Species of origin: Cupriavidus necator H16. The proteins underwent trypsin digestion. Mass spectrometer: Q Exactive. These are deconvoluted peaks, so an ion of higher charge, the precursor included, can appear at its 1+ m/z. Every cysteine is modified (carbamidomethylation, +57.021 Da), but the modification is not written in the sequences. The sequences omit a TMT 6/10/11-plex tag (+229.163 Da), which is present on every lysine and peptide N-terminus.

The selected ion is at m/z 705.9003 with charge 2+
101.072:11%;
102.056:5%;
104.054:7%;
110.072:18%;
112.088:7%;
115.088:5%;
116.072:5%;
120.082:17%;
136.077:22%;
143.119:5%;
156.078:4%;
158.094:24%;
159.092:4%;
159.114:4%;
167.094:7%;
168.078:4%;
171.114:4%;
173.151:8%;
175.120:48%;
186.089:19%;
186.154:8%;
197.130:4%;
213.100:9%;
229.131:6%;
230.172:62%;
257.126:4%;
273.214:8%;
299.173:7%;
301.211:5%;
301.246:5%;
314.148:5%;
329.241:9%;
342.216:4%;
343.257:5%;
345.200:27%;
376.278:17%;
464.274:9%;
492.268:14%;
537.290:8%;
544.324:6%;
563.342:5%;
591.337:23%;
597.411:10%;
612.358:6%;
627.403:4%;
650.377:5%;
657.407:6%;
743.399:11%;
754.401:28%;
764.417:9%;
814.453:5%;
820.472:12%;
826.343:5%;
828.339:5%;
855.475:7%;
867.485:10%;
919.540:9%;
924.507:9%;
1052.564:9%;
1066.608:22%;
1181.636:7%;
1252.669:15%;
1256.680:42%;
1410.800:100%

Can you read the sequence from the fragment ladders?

The neutral mass is 1409.786 Da for the 2+ precursor at m/z 705.9003.

In the y series, reading runs from the C-terminus and begins at water plus a proton (19.018):
y1 175.120: +156.102 = R
y? 544.324: +369.204 = a stretch of undetermined residues
y? 657.407: +113.083 = L/I
y? 820.472: +163.065 = Y
y? 919.540: +99.068 = V
y? 1066.608: +147.068 = F
Delta mass, final y ion to intact peptide (MH+): 344.19 = D with the terminal +229.16

The b-ion series, read from the N-terminus, with a start of 1.007 (one proton):
b1 345.200: +344.193 = D with the terminal +229.16
b2 492.268: +147.068 = F
b3 591.337: +99.069 = V
b4 754.401: +163.064 = Y
b5 867.485: +113.084 = L/I
b6 924.507: +57.022 = G
b7 1052.564: +128.057 = Q
Delta (MH+ - H2O - last b): 340.22 = a stretch of undetermined residues

Given the precursor mass, the b ion at 1052.564 and the y ion at 175.120 break bonds that are 184.12 apart: a gap (could be A + L/I, in either order)

Partial sequence: DFVYLGQ<184.12>R. I and L are not distinguished.

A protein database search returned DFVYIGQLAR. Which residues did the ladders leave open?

- LA: calculated 184.121, observed 184.12
The whole peptide comes to 1409.787 Da, against 1409.786 measured.

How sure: 0.99
Peak assignments: imm(Q) at 101.07, imm(R-NH3) at 112.09, imm(F) at 120.08, imm(Y) at 136.08, y1-NH3 at 158.09, y1 at 175.12, y2-NH3 at 229.13, whole tag at 230.17, int(IGQ) at 299.17, y3-NH3 at 342.22, b1 at 345.20, a2 at 464.27, b2 at 492.27, y5 at 544.32, a3 at 563.34, b3 at 591.34, y6 at 657.41, b4 at 754.40, y7 at 820.47, b5 at 867.49, y8 at 919.54, b6 at 924.51, b7 at 1052.56, y9 at 1066.61, parent at 1410.80